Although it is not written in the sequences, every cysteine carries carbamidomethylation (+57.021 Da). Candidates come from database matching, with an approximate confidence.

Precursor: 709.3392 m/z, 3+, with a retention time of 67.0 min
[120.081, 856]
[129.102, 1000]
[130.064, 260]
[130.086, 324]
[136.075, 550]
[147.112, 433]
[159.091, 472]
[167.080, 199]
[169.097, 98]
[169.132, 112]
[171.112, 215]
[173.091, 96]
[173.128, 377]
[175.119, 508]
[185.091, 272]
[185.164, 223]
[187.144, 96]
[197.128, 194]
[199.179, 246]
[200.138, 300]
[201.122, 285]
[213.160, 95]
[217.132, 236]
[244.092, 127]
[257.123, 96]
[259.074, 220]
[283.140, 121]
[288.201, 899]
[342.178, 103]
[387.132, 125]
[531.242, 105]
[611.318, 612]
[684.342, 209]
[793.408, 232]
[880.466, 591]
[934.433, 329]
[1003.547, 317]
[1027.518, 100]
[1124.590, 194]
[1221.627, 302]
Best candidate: EM(+15.99)QQWSVPPFPVSGHDIR
Probability correct: 90%
Molecular formula: C95H140N26O28S | Calculated mass: 2125.0051 Da | Mass error: -4.4 ppm | Share of listed intensity explained: 46% | Bonds covered: 7 of 17 | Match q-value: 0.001 | Protein: CCA tRNA nucleotidyltransferase 1, mitochondrial (Trnt1, Q8K1J6) | Position in protein: 377-394 | Species: Mus musculus | Observed mass: 2124.996 Da | Residues the ladder does not order: E1-V7, P11-V12, S13-D16
Marked peaks:
120.08: imm(F)
159.09: imm(W)
169.13: internal VP-CO
175.12: y1
197.13: internal VP
257.12: internal QQ
259.07: b2-H2O
288.20: y2
342.18: internal PPF
387.13: b3-H2O
611.32: y11²⁺
684.34: y6
880.47: y8
1027.52: y9
1124.59: y10
1221.63: y11

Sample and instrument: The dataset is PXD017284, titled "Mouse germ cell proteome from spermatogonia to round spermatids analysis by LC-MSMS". The sample material stems from Mus musculus. The sample: material: male germ cells; fraction: fraction 3. Protease for the digest: trypsin. For these measurements the instrument was Q Exactive HF and fragmentation was done by HCD.